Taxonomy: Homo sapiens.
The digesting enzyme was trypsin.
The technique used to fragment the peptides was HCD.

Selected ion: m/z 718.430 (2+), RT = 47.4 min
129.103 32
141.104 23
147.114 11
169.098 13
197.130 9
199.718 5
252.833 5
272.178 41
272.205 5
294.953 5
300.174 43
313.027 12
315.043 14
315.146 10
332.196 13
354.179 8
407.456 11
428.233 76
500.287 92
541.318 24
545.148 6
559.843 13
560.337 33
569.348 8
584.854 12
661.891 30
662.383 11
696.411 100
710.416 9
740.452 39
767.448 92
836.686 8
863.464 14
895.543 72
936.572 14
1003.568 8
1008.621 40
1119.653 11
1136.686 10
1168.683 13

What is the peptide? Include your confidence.
- LWQLKAPVPAGQK (99%)

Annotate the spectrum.
y1-H2O+ at 129.103; AP-CO internal at 141.104; y1+ at 147.114; AP internal at 169.098; PV internal at 197.130; a2+ at 272.178; b2+ at 300.174; WQ internal at 315.146; y3+ at 332.196; PAGQ internal at 354.179; b3+ at 428.233; y5+ at 500.287; b4+ at 541.318; y11-NH3++ at 560.337; y12++ at 661.891; y7+ at 696.411; b6+ at 740.452; y8+ at 767.448; y9+ at 895.543; b8+ at 936.572; y10+ at 1008.621; y11-NH3+ at 1119.653; y11+ at 1136.686

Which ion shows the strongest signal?
The peak at m/z 696.411 belongs to y7+, i.e. the last 7 residues (PVPAGQK), charge 1+.

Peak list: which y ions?
y1, y3, y5, y7, y8, y9, y10, y11 and y12.